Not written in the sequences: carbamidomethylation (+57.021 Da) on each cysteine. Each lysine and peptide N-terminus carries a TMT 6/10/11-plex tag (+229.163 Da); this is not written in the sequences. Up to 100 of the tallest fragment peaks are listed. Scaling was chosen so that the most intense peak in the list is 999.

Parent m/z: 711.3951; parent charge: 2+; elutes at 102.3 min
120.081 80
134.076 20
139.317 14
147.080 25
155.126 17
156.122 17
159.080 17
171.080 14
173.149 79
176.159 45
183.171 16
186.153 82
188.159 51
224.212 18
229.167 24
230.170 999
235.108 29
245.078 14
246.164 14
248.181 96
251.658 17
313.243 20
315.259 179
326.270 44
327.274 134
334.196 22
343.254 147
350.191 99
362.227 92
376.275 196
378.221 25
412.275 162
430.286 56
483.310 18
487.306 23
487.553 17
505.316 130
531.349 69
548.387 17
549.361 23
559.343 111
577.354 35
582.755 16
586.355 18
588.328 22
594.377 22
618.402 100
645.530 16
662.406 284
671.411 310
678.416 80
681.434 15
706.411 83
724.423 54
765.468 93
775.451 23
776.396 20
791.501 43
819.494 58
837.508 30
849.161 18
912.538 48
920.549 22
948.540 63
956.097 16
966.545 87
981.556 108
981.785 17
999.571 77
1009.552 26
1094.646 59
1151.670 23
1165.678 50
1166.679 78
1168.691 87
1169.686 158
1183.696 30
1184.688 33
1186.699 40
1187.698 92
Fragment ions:
  230.17 whole tag
  662.41 precursor-H3PO4^2
  376.28 y1
  315.26 a1
  412.28 b2-H3PO4
  343.25 b1
  505.32 y2
  559.34 b3-H3PO4
  981.56 y6-H3PO4
  618.40 y3
  765.47 y4
  706.41 b4-H3PO4
  120.08 F immonium
  948.54 b6-H3PO4
  819.49 b5-H3PO4
  912.54 y5
  487.31 y2-H2O
Match: IS(+79.97)FFLEK
Confidence: 99%
Close rivals: nothing close
Formula: C60[13C]8H107N10[15N]2O18P
Mass error: -1.2 ppm
Matched intensity: 50%
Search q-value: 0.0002
From protein: Sororin (CDCA5, Q96FF9)
Taxon: Homo sapiens
Stretches of unproven order: none

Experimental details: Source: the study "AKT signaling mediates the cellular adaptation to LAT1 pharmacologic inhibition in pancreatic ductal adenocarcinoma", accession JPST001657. Source organism: Homo sapiens. The peptides result from digestion with trypsin. Mass spectrometer: Q Exactive.